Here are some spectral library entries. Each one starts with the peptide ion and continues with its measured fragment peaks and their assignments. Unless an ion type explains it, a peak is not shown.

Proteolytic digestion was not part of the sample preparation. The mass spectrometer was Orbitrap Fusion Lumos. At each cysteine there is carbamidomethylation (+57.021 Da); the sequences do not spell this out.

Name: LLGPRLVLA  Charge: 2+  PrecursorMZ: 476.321
x=143.1180 y=4 = internal LG-CO; x=171.1130 y=5 = internal LG; x=199.1800 y=28 = a2
x=203.1390 y=8 = y2; x=227.1750 y=8 = b2; x=284.1960 y=1 = b3
x=537.3490 y=2 = b5; x=622.4370 y=6 = a6; x=650.4330 y=10 = b6
x=668.4440 y=9 = y6; x=721.5060 y=36 = a7; x=725.4650 y=100 = y7
x=749.5010 y=55 = b7; x=834.5910 y=11 = a8; x=838.5490 y=25 = y8
x=862.5850 y=13 = b8
Probability: 0.99

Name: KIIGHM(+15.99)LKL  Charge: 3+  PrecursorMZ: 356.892
x=110.0710 y=43 = imm. H; x=132.1020 y=24 = y1; x=169.1330 y=12 = b3-H2O²⁺
x=225.1600 y=14 = b2-NH3; x=242.1860 y=12 = b2; x=243.1700 y=7 = y2-NH3
x=260.1960 y=29 = y2; x=342.1220 y=33 = internal GHM(+15.99); x=373.2800 y=8 = y3
x=389.2210 y=6 = internal M(+15.99)LK; x=395.2640 y=10 = b4-NH3; x=412.2910 y=6 = b4
x=421.2550 y=9 = internal IIGH; x=455.2070 y=41 = internal IGHM(+15.99); x=456.3170 y=19 = y4-CH4SO
x=520.3160 y=19 = y4; x=521.3570 y=14 = a5; x=532.3240 y=41 = b5-NH3
x=549.3500 y=22 = b5; x=593.3770 y=25 = y5-CH4SO; x=632.3880 y=36 = b6-CH4SO
x=650.3980 y=100 = y6-CH4SO; x=657.3750 y=18 = y5; x=679.3600 y=28 = b6-NH3
x=696.3860 y=30 = b6; x=714.3970 y=79 = y6; x=745.4720 y=17 = b7-CH4SO
x=763.4820 y=66 = y7-CH4SO; x=827.4810 y=39 = y7; x=876.5660 y=10 = y8-CH4SO
Probability: 0.99

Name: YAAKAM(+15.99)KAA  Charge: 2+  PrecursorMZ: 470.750
x=136.0750 y=82 = imm. Y; x=161.0910 y=12 = y2; x=200.1380 y=11 = internal AK
x=207.1120 y=65 = a2; x=235.1070 y=54 = b2; x=289.1860 y=6 = y3
x=306.1430 y=7 = b3; x=318.1790 y=10 = y6²⁺; x=321.6990 y=7 = y7-CH4SO²⁺
x=347.1730 y=10 = internal KAM(+15.99); x=353.6980 y=16 = y7²⁺; x=389.2160 y=20 = y8²⁺
x=418.2120 y=7 = y4-H2O; x=443.2610 y=5 = y5-CH4SO; x=475.2680 y=8 = internal KAM(+15.99)K
x=505.2750 y=6 = b5; x=507.2570 y=22 = y5; x=571.3530 y=8 = y6-CH4SO
x=635.3530 y=16 = y6; x=642.3920 y=24 = y7-CH4SO; x=652.3080 y=10 = b6
x=706.3880 y=45 = y7; x=713.4290 y=11 = y8-CH4SO; x=777.4260 y=29 = y8
x=780.4060 y=7 = b7; x=787.4410 y=36 = b8-CH4SO; x=851.4400 y=26 = b8
x=940.4870 y=100 = p
Probability: 0.99

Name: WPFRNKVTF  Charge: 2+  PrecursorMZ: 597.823
x=120.0800 y=4 = imm. F; x=159.0910 y=23 = imm. W; x=166.0860 y=5 = y1
x=201.1220 y=3 = internal VT; x=249.1220 y=3 = y2-H2O; x=256.1430 y=2 = a2
x=267.1330 y=23 = y2; x=284.1380 y=1 = b2; x=506.2770 y=2 = b8-H2O²⁺
x=588.8170 y=5 = p-H2O²⁺; x=643.3640 y=5 = internal PFRNK; x=701.3510 y=2 = b5
x=742.4310 y=10 = internal PFRNKV; x=746.4270 y=4 = y6-H2O; x=764.4360 y=2 = y6
x=812.4150 y=12 = b6-NH3; x=829.4450 y=21 = b6; x=900.5180 y=22 = a7
x=910.5000 y=15 = b7-H2O; x=911.5030 y=24 = y7; x=928.5110 y=55 = b7
x=990.5480 y=7 = y8-H2O; x=1001.5640 y=4 = a8; x=1008.5580 y=72 = y8
x=1012.5340 y=12 = b8-NH3; x=1029.5570 y=24 = b8; x=1194.6379 y=100 = p
Probability: 0.99

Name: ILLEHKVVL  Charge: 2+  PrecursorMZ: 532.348
x=110.0710 y=10 = imm. H; x=132.1020 y=7 = y1; x=199.1800 y=76 = a2
x=227.1750 y=52 = b2; x=231.1700 y=17 = y2; x=243.1330 y=3 = internal LE
x=266.1610 y=11 = internal HK; x=267.1080 y=3 = internal EH; x=340.2580 y=5 = b3
x=365.2280 y=6 = internal HKV; x=380.1920 y=7 = internal LEH; x=395.2020 y=5 = internal EHK
x=458.3330 y=9 = y4; x=464.2970 y=7 = internal HKVV; x=493.2770 y=2 = internal LLEH
x=494.2710 y=11 = internal EHKV; x=508.2860 y=19 = internal LEHK; x=595.3920 y=30 = y5
x=606.3610 y=5 = b5; x=706.4240 y=64 = y6-H2O; x=724.4340 y=29 = y6
x=734.4570 y=18 = b6; x=805.5260 y=13 = a7; x=815.5130 y=13 = b7-H2O
x=819.5080 y=40 = y7-H2O; x=833.5230 y=54 = b7; x=837.5180 y=100 = y7
x=904.5950 y=27 = a8; x=932.5920 y=38 = b8; x=950.6020 y=67 = y8
x=1063.6851 y=70 = p
Probability: 0.99

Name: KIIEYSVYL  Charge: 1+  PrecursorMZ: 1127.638
x=136.0750 y=62 = imm. Y; x=214.1910 y=81 = a2; x=242.1860 y=34 = b2
x=295.1630 y=39 = y2; x=327.2740 y=36 = a3; x=332.1590 y=30 = internal YSV-H2O
x=350.1690 y=38 = internal YSV; x=355.2680 y=56 = b3; x=362.1320 y=56 = internal EYS-H2O
x=380.1450 y=41 = internal EYS; x=406.1940 y=55 = internal IEY; x=456.3160 y=52 = a4
x=466.3000 y=26 = b4-H2O; x=484.3090 y=55 = b4; x=493.2270 y=41 = internal IEYS
x=619.3760 y=100 = a5; x=629.3630 y=53 = b5-H2O; x=647.3750 y=87 = b5
x=706.4120 y=28 = a6; x=734.4060 y=91 = b6; x=805.4780 y=76 = a7
x=815.4620 y=85 = b7-H2O; x=833.4730 y=80 = b7; x=996.5390 y=33 = b8
Probability: 0.99